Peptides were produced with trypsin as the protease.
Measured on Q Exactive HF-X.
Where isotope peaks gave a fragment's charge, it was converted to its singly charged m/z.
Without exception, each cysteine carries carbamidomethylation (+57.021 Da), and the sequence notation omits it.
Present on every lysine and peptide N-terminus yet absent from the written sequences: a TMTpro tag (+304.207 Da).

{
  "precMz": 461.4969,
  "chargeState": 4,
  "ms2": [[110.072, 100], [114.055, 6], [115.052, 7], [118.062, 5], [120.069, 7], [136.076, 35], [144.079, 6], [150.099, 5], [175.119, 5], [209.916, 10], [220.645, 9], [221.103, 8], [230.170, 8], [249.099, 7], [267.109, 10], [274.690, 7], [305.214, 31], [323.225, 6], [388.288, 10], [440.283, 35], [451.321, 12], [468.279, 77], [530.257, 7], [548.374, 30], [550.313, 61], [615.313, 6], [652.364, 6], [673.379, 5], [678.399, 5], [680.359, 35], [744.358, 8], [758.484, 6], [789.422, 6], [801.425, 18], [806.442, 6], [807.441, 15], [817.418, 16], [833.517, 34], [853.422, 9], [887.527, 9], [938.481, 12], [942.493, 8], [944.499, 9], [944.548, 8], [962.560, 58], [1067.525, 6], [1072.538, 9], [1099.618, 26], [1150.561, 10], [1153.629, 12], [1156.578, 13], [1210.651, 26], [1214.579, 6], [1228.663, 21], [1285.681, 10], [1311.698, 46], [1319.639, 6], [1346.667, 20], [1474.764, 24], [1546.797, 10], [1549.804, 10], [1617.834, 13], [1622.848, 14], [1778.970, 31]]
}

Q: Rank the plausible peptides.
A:
  YM[+15.9949]EHEERPK (near certain)

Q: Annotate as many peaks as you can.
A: 451.321 y(1); 548.374 y(2); 274.690 y(2)++; 833.517 y(4); 962.560 y(5); 1099.618 y(6); 550.313 y(6)++; 1228.663 y(7); 468.279 b(1); 615.313 b(2); 744.358 b(3); 944.548 y(5)-H2O; 1210.651 y(7)-H2O; 1311.698 y(8)-CH4SO; 680.359 b(3)-CH4SO; 817.418 b(4)-CH4SO; 440.283 a(1); 249.099 int EH-H2O; 267.109 int EH; 110.072 imm H; 136.076 imm Y; 305.214 intact tag

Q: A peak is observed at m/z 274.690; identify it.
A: It is y(2)++ at m/z 274.690: the last 2 residues (PK), charge 2+.